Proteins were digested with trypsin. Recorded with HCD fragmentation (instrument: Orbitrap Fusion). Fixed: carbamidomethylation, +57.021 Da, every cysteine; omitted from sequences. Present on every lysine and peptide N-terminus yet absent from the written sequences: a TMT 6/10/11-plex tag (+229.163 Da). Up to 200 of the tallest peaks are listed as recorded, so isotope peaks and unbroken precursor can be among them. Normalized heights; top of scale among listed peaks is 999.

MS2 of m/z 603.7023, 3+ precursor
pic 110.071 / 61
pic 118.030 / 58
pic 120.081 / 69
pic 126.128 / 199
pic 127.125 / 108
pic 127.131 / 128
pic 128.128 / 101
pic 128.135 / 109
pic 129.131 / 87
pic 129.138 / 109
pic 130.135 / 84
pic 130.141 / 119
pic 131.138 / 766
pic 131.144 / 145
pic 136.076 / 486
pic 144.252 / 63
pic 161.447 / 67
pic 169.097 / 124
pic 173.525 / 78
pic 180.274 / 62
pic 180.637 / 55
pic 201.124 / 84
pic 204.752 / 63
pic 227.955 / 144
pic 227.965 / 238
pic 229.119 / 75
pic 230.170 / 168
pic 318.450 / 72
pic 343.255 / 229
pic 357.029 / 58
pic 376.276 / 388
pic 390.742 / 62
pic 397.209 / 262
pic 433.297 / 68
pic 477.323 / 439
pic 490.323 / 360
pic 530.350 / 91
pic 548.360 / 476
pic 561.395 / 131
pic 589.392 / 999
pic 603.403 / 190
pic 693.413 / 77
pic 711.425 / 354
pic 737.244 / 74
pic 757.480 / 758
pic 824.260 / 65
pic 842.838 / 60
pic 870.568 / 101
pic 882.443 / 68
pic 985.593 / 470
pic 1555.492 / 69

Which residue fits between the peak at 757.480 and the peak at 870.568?
Taking the difference yields 113.088, in agreement with leucine or isoleucine (L/I), residue mass 113.084.

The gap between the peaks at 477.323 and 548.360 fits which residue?
Gap: 71.037 | Match: alanine (A) | Residue mass: 71.037

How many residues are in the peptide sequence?
The peptide has 12 residues.

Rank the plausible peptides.
IFVPAIDLYATK (confidence 0.99)

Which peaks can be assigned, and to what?
120.081 immonium F, 126.128 reporter, 127.125 reporter, 127.131 reporter, 128.128 reporter, 128.135 reporter, 129.131 reporter, 129.138 reporter, 130.135 reporter, 130.141 reporter, 131.138 reporter, 131.144 reporter, 136.076 immonium Y, 169.097 PA internal, 201.124 ID-CO internal, 229.119 ID internal, 230.170 cleaved tag, 343.255 b(1), 376.276 y(1), 397.209 PAID internal, 477.323 y(2), 490.323 b(2), 530.350 y(3)-H2O, 548.360 y(3), 561.395 a(3), 589.392 b(3), 693.413 y(4)-H2O, 711.425 y(4), 757.480 b(5), 870.568 b(6), 985.593 b(7)

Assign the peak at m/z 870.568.
The peak at m/z 870.568 is assigned to b(6), which represents the first 6 residues (IFVPAI), charge 1+.

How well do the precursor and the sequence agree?
By calculation the m/z is 603.7024, which means an error of -0.2 ppm.